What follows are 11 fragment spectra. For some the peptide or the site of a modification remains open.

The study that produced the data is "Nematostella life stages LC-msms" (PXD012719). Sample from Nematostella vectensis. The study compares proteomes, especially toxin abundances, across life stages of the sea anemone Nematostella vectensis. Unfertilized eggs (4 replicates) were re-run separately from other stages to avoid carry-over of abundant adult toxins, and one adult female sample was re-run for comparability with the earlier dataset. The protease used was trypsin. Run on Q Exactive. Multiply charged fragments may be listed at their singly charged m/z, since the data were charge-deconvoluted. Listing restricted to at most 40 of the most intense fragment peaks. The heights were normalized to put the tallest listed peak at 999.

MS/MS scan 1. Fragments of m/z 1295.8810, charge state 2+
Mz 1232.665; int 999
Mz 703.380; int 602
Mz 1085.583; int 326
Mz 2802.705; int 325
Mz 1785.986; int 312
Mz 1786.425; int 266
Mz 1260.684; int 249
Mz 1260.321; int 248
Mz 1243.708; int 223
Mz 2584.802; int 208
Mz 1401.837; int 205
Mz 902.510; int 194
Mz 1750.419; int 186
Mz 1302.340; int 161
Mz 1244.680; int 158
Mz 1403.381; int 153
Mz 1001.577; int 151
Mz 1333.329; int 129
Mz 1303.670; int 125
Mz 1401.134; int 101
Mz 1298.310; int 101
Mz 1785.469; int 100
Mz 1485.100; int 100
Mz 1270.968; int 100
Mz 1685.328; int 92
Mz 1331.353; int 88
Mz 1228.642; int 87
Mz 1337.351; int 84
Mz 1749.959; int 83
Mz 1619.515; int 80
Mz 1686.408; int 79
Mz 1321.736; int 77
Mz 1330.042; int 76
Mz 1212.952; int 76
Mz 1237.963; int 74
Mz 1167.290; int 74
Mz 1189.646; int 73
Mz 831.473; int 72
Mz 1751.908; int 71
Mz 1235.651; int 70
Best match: no confident match

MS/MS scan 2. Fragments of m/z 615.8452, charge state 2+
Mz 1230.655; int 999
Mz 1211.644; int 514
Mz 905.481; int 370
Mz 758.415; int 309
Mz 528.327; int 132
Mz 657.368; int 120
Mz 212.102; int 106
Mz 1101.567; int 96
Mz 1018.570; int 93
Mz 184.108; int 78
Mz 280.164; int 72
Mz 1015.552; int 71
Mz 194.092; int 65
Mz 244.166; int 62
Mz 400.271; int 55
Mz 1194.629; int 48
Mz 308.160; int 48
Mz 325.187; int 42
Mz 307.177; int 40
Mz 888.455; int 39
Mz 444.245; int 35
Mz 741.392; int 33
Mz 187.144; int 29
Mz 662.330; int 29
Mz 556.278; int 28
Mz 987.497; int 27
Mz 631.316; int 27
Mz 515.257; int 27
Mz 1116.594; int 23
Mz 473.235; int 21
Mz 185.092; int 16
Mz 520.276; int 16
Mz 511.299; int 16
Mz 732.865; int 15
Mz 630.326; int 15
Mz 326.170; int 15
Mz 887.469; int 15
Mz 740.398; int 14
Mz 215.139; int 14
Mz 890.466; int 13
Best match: unknown

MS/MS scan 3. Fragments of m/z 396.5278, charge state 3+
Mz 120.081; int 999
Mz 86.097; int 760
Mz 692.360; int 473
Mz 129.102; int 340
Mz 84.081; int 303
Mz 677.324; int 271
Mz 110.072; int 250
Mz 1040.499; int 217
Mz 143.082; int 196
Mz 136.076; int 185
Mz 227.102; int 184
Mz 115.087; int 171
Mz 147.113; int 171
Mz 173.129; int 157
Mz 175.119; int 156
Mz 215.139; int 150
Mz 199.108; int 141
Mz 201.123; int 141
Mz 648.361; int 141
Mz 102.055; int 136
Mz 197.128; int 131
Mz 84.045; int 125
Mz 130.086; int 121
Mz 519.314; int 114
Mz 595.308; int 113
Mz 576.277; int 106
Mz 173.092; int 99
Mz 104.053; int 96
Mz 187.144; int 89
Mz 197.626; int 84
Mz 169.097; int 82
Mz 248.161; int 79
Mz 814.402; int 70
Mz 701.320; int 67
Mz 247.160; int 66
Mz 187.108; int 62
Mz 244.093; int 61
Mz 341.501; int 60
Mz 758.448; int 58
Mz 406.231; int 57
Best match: FPEISDHQSK
Confidence: more likely than not
Fragment assignments:
Imm-F 120.081
Imm-L/I 86.097
y1-H2O 129.102
Imm-K-NH3 84.081
Imm-H 110.072
y9 1040.499
y1 147.113
Imm-E 102.055
Imm-E-H2O 84.045
y1-NH3 130.086
y3-NH3^2 173.092
y7 814.402
y6 701.320

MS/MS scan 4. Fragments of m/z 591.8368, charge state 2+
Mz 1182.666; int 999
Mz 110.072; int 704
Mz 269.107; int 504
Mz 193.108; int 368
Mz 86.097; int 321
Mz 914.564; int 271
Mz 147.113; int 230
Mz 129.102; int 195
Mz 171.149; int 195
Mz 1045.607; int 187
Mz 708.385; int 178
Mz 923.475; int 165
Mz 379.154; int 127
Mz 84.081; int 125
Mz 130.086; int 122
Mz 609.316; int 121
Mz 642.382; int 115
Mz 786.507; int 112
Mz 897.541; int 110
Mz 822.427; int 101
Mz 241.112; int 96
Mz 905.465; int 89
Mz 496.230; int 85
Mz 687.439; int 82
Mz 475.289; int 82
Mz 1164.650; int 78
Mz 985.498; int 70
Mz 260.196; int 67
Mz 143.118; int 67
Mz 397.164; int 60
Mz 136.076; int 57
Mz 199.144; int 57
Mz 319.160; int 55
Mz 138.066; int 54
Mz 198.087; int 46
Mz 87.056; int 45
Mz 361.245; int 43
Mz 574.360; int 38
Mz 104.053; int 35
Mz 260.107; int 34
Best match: no peptide assigned

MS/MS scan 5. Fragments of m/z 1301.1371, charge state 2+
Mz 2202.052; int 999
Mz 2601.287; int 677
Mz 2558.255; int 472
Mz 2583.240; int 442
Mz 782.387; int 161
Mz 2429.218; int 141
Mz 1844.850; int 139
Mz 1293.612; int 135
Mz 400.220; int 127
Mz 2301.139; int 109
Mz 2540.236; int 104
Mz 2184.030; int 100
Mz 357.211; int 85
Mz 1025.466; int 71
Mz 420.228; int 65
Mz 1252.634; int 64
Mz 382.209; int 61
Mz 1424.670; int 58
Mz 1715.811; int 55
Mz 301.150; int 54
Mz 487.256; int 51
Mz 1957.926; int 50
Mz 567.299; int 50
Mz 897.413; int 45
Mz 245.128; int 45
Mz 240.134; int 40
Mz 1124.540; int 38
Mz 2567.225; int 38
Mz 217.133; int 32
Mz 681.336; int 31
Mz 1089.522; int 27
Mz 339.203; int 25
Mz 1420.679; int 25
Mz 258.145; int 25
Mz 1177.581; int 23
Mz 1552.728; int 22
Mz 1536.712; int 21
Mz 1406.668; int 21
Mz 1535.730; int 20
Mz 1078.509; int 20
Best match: not identified

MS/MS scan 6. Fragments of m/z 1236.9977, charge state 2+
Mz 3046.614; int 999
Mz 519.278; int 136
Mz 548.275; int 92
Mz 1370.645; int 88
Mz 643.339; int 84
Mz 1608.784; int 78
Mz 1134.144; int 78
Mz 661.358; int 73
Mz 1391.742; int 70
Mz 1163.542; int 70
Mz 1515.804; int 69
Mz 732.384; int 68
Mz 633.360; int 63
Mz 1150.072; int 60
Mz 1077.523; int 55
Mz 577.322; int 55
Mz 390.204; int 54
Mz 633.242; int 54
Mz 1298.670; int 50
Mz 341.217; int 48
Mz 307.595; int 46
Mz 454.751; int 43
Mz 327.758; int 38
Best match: no peptide assigned

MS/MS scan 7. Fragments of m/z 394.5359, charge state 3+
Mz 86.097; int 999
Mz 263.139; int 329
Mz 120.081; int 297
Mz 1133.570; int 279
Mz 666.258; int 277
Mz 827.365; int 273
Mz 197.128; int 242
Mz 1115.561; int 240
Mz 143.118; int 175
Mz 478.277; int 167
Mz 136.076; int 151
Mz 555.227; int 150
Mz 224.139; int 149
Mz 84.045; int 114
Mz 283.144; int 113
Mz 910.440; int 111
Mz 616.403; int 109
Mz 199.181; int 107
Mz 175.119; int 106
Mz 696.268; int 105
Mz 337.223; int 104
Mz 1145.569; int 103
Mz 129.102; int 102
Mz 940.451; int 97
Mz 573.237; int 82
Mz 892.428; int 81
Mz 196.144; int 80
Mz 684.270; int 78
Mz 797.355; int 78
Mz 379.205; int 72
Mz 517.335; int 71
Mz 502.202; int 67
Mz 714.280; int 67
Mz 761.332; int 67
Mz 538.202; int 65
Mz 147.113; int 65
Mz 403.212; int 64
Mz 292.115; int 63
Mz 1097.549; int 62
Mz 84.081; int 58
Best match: not identified

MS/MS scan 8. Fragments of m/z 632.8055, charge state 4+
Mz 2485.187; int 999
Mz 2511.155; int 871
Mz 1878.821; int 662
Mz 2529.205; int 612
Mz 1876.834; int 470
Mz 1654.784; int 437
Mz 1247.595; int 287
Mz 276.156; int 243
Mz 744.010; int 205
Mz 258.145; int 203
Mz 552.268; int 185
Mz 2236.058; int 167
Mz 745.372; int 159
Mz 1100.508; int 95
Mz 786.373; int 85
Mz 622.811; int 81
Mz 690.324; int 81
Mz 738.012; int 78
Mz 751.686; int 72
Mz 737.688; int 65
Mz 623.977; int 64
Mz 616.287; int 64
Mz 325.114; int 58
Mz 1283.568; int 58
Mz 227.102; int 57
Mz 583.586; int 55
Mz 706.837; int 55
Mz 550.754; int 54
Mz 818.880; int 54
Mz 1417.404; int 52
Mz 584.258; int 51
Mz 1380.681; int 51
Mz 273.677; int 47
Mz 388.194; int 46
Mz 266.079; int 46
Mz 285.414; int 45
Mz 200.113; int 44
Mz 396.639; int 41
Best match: unassigned

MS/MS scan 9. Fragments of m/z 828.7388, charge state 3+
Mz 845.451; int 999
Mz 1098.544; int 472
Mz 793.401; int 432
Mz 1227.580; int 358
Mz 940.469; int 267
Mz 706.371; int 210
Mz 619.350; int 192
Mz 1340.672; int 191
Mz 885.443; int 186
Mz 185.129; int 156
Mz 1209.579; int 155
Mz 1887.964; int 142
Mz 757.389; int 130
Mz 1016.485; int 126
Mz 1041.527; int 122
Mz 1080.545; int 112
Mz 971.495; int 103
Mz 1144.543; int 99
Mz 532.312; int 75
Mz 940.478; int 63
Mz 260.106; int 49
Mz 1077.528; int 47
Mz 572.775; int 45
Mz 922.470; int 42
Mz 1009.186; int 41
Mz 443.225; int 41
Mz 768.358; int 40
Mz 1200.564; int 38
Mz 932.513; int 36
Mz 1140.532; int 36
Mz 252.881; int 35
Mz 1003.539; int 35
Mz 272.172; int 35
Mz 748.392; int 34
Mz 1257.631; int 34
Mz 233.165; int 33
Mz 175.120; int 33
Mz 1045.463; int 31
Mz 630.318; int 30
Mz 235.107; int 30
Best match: no reliable match

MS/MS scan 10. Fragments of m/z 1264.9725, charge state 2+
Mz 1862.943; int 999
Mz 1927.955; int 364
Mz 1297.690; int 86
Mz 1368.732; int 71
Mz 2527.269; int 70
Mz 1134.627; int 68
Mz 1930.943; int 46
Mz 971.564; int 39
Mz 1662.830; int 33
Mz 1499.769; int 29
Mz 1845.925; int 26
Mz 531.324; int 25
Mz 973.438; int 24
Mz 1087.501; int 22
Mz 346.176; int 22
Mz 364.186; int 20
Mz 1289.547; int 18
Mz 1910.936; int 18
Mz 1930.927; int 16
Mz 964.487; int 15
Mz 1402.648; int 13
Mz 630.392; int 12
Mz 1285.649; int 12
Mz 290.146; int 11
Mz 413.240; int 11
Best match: none found

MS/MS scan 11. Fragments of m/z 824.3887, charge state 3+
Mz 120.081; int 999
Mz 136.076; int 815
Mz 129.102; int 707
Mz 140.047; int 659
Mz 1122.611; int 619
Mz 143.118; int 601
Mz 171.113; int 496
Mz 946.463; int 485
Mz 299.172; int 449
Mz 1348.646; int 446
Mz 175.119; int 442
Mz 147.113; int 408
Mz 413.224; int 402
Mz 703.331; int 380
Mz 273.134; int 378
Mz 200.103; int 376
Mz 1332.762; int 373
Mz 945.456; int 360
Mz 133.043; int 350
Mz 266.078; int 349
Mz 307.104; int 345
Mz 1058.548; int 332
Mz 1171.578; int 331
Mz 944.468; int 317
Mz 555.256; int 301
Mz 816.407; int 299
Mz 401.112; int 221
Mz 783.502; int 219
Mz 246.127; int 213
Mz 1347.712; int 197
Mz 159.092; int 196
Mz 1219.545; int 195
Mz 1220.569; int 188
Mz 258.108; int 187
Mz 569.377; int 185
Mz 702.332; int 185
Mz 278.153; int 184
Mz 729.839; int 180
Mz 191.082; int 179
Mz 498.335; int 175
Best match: no confident match